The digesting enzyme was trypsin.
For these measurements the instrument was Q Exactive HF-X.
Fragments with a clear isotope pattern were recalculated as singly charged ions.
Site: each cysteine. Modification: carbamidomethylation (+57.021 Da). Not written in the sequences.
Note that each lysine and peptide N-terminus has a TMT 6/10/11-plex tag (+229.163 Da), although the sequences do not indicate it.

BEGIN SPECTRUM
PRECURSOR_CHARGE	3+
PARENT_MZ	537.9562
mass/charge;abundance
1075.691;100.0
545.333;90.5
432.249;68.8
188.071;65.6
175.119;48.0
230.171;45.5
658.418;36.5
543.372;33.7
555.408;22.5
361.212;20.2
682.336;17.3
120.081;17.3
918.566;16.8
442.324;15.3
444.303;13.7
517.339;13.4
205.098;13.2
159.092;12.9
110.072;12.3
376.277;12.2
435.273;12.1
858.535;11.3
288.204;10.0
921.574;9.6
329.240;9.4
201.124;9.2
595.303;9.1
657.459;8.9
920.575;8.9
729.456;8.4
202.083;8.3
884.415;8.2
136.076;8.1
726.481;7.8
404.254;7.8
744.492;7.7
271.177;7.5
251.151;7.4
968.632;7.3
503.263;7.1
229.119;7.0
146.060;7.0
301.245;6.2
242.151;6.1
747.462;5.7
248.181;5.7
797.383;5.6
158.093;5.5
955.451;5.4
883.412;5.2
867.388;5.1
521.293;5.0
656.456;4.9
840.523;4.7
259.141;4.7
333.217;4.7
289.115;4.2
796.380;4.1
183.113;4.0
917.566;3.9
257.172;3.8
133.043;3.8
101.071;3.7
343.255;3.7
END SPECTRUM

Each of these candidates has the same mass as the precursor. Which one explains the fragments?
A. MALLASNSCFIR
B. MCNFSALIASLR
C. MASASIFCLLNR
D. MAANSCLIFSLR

The answer is A.

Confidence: confident, 99%
Annotated peaks: {"immonium F": 120.081, "immonium C(cam)": 133.043, "y1-NH3": 158.093, "y1": 175.119, "whole tag": 230.171, "y2-NH3": 271.177, "y2": 288.204, "int. SNS": 289.115, "a1": 333.217, "b1": 361.212, "a2": 404.254, "b2": 432.249, "y3": 435.273, "a3": 517.339, "b3": 545.333, "y4": 595.303, "b4": 658.418, "y5": 682.336, "b5": 729.456, "y6": 796.380, "y7": 883.412}